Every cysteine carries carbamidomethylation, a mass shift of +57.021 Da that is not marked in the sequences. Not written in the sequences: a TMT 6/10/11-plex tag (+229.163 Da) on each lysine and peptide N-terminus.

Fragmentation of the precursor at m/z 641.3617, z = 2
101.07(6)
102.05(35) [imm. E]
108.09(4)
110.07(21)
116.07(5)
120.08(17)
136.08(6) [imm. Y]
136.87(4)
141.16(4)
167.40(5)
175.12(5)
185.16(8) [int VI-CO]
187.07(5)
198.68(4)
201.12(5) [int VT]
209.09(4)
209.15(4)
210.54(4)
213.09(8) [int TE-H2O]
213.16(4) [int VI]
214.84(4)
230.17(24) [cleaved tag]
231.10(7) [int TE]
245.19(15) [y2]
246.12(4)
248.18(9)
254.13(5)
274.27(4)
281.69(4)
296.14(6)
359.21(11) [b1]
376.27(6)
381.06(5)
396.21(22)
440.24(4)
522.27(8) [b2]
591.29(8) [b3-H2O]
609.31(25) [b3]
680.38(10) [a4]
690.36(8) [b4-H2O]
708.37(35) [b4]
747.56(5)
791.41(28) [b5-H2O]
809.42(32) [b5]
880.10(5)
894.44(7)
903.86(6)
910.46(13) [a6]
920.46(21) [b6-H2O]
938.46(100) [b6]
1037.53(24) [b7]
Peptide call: EYSVTEVIL [0.99]
Modifications: only the fixed ones | Precursor error: +1.7 ppm | Intensity explained: 70% | Backbone bonds with an ion: 7 of 8 | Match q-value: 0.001 | Protein match: Beta-lactamase (NEMVEDRAFT_v1g246955, A7SRL2) | Location: 208-216 | Observed mass: 1280.709 Da | Order not fixed by the main ion series: none

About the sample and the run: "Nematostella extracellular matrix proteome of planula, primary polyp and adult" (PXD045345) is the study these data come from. The biological source of the sample is Nematostella vectensis. Enzyme: trypsin. What were the spectra measured on? Q Exactive.